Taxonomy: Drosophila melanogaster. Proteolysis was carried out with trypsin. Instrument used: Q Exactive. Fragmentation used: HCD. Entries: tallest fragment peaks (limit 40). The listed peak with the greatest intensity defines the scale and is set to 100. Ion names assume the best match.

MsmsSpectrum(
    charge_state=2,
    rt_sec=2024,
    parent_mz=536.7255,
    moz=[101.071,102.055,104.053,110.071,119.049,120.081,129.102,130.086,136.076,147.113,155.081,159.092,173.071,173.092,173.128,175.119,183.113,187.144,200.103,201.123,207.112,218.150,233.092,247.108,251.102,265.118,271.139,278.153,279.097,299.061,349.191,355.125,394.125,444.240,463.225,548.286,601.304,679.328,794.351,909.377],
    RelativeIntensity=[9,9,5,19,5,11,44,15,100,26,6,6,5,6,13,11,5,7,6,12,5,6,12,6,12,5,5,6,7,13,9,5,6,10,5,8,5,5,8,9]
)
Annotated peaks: y1 +K (147.11) | y2 +M (278.15) | y3 +A (349.19) | y5 +AQ (548.29) | y6 +M (679.33) | y7 +D (794.35) | y8 +D (909.38) | b2 +YD (279.10) | b3 +D (394.13) | y1-H2O (129.10) | y1-NH3 (130.09) | a2 (251.10) | int AQ (200.10) | int AQA (271.14) | Q immonium (101.07) | M immonium (104.05) | Y immonium (136.08)
Peptide: YDDMAQAMK (prob. 99%)
Mods: none; Chemical formula: C44H69N11O16S2; Explained intensity: 60%; From protein: 14-3-3 protein zeta (14-3-3zeta, P29310); Taxon: Drosophila melanogaster; Observed mass: 1071.436 Da